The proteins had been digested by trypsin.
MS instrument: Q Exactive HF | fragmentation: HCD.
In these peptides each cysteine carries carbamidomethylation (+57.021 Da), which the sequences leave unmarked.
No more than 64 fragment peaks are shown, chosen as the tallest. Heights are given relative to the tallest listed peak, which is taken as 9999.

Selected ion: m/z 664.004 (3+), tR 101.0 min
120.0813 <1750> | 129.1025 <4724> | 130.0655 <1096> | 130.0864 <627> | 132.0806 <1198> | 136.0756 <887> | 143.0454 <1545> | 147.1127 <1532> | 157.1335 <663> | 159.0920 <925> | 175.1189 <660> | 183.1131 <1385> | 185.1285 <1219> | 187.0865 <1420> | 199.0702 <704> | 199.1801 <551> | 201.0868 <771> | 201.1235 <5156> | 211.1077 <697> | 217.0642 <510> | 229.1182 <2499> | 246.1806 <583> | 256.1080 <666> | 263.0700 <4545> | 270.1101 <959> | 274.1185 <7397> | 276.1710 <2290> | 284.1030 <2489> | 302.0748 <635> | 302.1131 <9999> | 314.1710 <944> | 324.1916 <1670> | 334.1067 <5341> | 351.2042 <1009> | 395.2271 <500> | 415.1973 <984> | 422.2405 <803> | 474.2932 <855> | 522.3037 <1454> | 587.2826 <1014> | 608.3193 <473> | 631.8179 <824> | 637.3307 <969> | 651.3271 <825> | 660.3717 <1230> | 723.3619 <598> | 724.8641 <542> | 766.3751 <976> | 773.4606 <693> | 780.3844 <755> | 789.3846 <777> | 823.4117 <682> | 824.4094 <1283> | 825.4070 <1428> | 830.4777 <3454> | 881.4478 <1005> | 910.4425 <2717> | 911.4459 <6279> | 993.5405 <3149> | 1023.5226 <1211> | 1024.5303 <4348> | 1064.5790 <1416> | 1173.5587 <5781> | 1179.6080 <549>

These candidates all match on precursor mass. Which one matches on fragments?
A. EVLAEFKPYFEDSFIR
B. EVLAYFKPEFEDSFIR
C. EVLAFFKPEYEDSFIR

A fits best.

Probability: 0.99
Annotated peaks: 120.0813 [imm F] | 136.0756 [imm Y] | 175.1189 [y1+] | 201.1235 [a2+] | 211.1077 [b2-H2O+] | 229.1182 [b2+] | 314.1710 [int LAE] | 324.1916 [b3-H2O+] | 395.2271 [b4-H2O+] | 522.3037 [y4+] | 587.2826 [y9++] | 637.3307 [y5+] | 651.3271 [y10++] | 724.8641 [y11++] | 766.3751 [y6+] | 780.3844 [y12-H2O++] | 789.3846 [y12++] | 881.4478 [y14++] | 1173.5587 [y9+]
Probably co-isolated: DWLSTNWAGFK, 2+, precursor 662.82. Ions: 147.1127 [y1+] | 302.1131 [b2+] | 351.2042 [y3+] | 415.1973 [b3+] | 422.2405 [y4+] | 608.3193 [y5+] | 823.4117 [y7+] | 910.4425 [y8+] | 1023.5226 [y9+]